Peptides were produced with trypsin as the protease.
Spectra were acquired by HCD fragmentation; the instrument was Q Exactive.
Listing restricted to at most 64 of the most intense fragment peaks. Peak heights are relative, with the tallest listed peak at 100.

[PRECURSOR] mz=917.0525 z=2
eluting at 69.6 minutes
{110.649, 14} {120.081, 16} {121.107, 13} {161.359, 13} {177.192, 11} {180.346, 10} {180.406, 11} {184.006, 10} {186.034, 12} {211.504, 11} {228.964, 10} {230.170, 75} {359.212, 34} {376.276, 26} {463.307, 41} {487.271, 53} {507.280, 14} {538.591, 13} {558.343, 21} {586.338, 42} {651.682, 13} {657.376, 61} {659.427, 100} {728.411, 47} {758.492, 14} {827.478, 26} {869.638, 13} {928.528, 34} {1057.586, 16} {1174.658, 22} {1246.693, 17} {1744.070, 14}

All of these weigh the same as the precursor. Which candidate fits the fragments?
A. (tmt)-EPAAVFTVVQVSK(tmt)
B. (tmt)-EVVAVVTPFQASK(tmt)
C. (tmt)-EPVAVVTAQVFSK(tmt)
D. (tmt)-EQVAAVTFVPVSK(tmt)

Candidate D. Matched b and y fragment ions: 3 for A, 3 for B, 3 for C and 12 for D.

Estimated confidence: 99%
Marked peaks: [(659.427, "y4"), (230.170, "tag ion"), (657.376, "b4"), (487.271, "b2"), (728.411, "b5"), (586.338, "b3"), (463.307, "y2"), (928.528, "b7"), (359.212, "b1"), (827.478, "b6"), (376.276, "y1"), (1174.658, "b9"), (558.343, "a3"), (1057.586, "b8-H2O"), (120.081, "F immonium"), (758.492, "y5")]